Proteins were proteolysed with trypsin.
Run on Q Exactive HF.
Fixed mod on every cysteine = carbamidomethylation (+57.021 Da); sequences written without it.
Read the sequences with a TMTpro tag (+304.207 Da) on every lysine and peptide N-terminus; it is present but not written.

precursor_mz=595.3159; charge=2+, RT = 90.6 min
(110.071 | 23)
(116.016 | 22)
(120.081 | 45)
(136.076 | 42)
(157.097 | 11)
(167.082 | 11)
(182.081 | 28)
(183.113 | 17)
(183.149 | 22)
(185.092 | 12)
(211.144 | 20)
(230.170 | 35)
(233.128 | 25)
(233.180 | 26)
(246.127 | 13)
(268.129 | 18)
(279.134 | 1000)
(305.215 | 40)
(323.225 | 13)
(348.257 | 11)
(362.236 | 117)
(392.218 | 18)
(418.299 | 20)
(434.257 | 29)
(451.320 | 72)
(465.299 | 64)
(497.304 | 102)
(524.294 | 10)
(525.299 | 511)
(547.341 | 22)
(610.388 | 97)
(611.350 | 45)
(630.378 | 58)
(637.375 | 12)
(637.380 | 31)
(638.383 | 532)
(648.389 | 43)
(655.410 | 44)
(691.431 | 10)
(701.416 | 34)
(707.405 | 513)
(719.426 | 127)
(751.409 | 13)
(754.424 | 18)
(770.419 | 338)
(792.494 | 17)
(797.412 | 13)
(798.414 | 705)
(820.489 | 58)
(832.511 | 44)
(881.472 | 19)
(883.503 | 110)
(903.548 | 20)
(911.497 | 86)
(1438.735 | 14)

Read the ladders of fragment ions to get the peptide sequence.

For precursor m/z 595.3159 and charge 2+: neutral mass 1188.617 Da.

The y ions, taken from the C-terminus, build up from water plus a proton (19.018):
y1 182.081: +163.063 = Y
y2 279.134: +97.053 = P
y3 392.218: +113.084 = L/I
MH+ exceeds the last y ion by 797.41, corresponding to a gap, left open

In the b series, reading runs from the N-terminus and begins at a proton (1.007):
b1 362.236: +361.229 = G with the terminal +304.21
b2 525.299: +163.063 = Y
b3 638.383: +113.084 = L/I
b4 798.414: +160.031 = C(+57.02)
b5 911.497: +113.083 = L/I
From the final b ion to the whole peptide (MH+ minus water): 260.12 = a gap that could be L/I + M(+15.99), or P + Y

The spectrum matches GYLCLPY, whose calculated mass is 1188.617 Da. The masses do not tell L from I, so that choice is not read from the ladders.

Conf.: 0.95
Annotation: y1 at 182.081 | y2 at 279.134 | y3 at 392.218 | b1 at 362.236 | b2 at 525.299 | b3 at 638.383 | b4 at 798.414 | b5 at 911.497 | a2 at 497.304 | a3 at 610.388 | a4 at 770.419 | a5 at 883.503 | internal LP-CO at 183.149 | internal LP at 211.144 | Y immonium at 136.076 | cleaved tag at 305.215